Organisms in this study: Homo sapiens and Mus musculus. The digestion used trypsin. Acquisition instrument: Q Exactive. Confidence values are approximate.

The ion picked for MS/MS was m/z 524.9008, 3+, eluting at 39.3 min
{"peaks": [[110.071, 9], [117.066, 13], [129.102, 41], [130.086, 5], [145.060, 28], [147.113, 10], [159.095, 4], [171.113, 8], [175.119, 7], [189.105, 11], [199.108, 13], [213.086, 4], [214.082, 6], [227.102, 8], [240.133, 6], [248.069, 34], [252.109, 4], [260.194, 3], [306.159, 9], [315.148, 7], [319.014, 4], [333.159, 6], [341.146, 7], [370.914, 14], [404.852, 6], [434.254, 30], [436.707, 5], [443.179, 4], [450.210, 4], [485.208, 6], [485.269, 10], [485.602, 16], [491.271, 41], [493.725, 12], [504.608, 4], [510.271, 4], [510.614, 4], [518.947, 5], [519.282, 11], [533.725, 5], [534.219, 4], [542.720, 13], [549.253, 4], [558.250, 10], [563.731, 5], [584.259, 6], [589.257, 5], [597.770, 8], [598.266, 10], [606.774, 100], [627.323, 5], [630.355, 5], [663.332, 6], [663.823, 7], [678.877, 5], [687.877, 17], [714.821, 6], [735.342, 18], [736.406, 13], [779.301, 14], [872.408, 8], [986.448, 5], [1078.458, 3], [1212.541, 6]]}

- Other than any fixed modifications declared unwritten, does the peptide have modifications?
  None to report.

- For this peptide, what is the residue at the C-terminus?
  K, lysine.

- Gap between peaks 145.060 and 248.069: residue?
  The residue matching the gap of 103.009 is cysteine (C), residue mass 103.009.

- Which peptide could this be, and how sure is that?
  * SGCIPENHGEDMRK: 0.99

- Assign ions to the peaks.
  - 606.774: y_10²⁺
- 129.102: y_1-H2O
- 248.069: b_3
- 434.254: y_3
- 145.060: b_2
- 735.342: y_6
- 199.108: internal PE-CO
- 117.066: a_2
- 493.725: y_8²⁺
- 147.113: y_1
- 598.266: y_10-NH3²⁺
- 558.250: y_9²⁺
- 110.071: immonium H
- 597.770: y_10-H2O²⁺
- 872.408: y_7
- 227.102: internal PE
- 341.146: internal PEN
- 1212.541: y_10
- 714.821: y_12²⁺
- 485.208: y_8-NH3²⁺
- 986.448: y_8
- 130.086: y_1-NH3
- 436.707: y_7²⁺
- 252.109: internal NH

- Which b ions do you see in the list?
  b2 and b3.

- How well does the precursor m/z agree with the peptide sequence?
  The theoretical value, m/z 524.9013, yields a relative error of -0.9 ppm.

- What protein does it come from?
  Pseudouridylate synthase 1 homolog (PUS1, Q9Y606, Homo sapiens), residues 123 to 136.